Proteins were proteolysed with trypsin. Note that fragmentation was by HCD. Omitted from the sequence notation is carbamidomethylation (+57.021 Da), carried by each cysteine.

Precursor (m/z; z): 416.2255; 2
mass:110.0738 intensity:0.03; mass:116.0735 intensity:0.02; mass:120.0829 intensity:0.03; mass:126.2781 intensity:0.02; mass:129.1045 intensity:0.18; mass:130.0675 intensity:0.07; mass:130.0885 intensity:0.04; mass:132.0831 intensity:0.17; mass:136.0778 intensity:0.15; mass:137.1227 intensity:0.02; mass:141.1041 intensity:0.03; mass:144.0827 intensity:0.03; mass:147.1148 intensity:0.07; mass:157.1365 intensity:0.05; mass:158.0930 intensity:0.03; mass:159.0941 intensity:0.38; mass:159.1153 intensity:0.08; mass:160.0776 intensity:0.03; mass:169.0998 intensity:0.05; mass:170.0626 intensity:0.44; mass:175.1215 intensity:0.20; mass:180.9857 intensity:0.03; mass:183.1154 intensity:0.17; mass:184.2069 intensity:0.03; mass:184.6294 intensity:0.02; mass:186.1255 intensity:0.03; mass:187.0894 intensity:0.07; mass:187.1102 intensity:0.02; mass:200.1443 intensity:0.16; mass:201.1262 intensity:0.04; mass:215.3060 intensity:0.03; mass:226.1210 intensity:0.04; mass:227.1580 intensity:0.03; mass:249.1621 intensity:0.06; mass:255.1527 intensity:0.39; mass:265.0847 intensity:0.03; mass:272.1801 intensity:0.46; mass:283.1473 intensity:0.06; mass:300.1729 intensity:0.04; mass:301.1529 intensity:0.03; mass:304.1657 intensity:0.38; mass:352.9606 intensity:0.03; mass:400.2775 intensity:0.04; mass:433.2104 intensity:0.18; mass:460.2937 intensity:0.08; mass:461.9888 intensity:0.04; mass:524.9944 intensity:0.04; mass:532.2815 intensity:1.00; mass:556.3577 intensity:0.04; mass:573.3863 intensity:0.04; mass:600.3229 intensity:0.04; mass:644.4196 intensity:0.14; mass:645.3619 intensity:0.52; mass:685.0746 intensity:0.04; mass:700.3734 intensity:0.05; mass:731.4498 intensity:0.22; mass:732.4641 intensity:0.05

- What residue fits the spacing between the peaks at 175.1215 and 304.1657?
  Peak-to-peak difference 129.0442; matches glutamate (E), residue mass 129.0426.

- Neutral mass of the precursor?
  It comes to 830.436 Da, via (m/z − 1.00728) × 2.

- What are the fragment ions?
  175.1215  y1 +R
304.1657  y2 +E
433.2104  y3 +E
532.2815  y4 +V
645.3619  y5 +I
300.1729  b2 +WI
158.0930  y1-NH3
272.1801  a2
159.0941  imm. W

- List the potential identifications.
  WIVEER
Reliability: very high

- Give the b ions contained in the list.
  b2.